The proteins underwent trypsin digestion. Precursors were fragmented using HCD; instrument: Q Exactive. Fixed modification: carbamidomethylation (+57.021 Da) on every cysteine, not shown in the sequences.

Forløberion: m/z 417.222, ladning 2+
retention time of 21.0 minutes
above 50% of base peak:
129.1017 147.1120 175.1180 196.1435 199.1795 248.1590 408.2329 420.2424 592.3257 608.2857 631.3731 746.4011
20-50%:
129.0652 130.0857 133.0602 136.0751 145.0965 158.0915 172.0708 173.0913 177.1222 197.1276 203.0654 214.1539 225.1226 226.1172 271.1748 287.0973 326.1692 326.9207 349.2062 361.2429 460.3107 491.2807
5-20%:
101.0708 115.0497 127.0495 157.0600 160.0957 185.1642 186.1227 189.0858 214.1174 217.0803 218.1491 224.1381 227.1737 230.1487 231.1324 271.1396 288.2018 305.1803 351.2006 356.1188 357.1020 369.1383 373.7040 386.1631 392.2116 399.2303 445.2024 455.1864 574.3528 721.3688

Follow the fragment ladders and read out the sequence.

Precursor m/z 417.222 at 2+ works out to 832.429 Da neutral mass.

y ladder, read from the C-terminal end, beginning with water plus a proton (19.018):
y1 147.1120: +128.0942 = K
y2 248.1590: +101.0470 = T
y3 361.2429: +113.0839 = L/I
y4 460.3107: +99.0678 = V
y5 574.3528: +114.0421 = N
y6 631.3731: +57.0203 = G
y7 746.4011: +115.0280 = D
Final y -> MH+: 87.04 = S

The peptide SDGNVITK is the match, with a theoretical mass of 832.429 Da. These steps cannot tell L from I.

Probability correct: 0.99
Fragment matches:
129.1017	y(1)-H2O+
130.0857	y(1)-NH3+
147.1120	y(1)+
203.0654	b(2)+
230.1487	y(2)-H2O+
231.1324	y(2)-NH3+
248.1590	y(2)+
271.1396	internal GNV
287.0973	internal DGN
356.1188	b(4)-H2O+
357.1020	b(4)-NH3+
361.2429	y(3)+
373.7040	y(7)++
386.1631	internal DGNV
455.1864	b(5)-H2O+
460.3107	y(4)+
574.3528	y(5)+
631.3731	y(6)+
746.4011	y(7)+